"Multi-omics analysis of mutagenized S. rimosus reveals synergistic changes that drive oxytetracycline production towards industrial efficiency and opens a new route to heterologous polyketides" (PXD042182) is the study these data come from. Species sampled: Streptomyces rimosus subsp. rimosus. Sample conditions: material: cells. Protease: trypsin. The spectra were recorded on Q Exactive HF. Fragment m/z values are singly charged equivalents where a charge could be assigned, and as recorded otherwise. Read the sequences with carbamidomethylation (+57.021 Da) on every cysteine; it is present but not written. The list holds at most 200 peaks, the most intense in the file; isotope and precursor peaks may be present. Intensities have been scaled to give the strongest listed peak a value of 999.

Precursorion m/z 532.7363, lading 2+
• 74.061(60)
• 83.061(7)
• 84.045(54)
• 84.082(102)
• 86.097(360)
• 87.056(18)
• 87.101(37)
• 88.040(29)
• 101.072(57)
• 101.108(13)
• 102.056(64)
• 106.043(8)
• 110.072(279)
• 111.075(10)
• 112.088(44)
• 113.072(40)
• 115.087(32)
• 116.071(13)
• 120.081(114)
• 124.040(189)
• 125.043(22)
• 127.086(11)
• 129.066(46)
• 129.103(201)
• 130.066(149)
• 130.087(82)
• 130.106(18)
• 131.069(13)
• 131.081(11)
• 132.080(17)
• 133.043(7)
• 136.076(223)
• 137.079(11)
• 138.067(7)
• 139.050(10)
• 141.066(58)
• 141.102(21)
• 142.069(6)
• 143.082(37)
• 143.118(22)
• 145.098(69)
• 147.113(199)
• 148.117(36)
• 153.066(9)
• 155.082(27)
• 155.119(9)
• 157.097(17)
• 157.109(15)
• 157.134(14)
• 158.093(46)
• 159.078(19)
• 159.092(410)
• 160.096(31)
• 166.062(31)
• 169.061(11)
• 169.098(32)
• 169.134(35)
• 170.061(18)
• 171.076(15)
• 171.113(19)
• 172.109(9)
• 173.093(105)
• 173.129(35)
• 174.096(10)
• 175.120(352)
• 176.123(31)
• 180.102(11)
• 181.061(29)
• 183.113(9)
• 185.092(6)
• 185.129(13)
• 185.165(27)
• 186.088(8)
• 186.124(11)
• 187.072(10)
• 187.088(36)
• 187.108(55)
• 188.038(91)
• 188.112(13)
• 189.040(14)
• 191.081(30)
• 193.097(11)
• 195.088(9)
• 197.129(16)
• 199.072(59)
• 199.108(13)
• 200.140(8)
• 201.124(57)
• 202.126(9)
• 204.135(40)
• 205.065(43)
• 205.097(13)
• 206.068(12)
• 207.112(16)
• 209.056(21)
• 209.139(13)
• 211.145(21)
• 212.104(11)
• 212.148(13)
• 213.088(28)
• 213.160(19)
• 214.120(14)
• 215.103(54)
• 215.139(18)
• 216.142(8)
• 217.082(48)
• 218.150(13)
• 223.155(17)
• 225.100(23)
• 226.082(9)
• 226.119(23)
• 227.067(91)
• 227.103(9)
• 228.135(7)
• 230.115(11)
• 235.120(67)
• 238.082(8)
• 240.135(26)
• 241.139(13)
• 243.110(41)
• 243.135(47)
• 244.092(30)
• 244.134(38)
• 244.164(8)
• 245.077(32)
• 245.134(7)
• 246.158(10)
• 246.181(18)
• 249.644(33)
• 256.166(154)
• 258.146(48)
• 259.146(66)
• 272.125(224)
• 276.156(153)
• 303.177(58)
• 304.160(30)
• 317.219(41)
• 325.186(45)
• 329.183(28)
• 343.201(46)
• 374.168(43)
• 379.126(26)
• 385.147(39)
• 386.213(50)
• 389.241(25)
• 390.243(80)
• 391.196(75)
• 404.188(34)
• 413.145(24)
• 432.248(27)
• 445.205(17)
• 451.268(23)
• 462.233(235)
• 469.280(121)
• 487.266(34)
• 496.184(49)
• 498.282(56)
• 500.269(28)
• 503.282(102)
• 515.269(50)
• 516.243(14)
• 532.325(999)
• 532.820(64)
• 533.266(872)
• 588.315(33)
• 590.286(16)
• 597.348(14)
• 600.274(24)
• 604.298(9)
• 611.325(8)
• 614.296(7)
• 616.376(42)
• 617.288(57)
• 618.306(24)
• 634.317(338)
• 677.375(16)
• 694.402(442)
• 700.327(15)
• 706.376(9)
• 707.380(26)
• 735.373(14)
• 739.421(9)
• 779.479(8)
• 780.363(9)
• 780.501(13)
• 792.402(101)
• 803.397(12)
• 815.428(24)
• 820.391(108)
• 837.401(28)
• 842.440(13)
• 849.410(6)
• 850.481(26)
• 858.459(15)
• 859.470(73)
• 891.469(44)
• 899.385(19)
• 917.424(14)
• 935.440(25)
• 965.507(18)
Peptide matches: {"EDWTAASER": "99%"}
Formula: C44H65N13O18; Calculated monoisotopic mass: 1063.4571 Da; Mass error: +0.9 ppm; Matched intensity: 20%; Precursor neutral mass: 1063.458 Da; Residues whose order the peaks leave open: T4-A5
What each peak is:
- Imm-T, 74.061
- Imm-E-H2O, 84.045
- Imm-D, 88.040
- a1, 102.056
- Imm-R-NH3, 112.088
- y1-H2O, 157.109
- y1-NH3, 158.093
- Imm-W, 159.092
- Imm-W M+1, 160.096
- y1, 175.120
- y1 M+1, 176.123
- int AAS-H2O, 212.104
- a2, 217.082
- b2-H2O, 227.067
- int AAS, 230.115
- b2, 245.077
- y2, 304.160
- y3-NH3, 374.168
- y3, 391.196
- b3-H2O, 413.145
- y4-NH3, 445.205
- y4, 462.233
- y5-NH3, 516.243
- y6-NH3, 617.288
- y6, 634.317
- y7, 820.391
- y8-H2O, 917.424
- y8, 935.440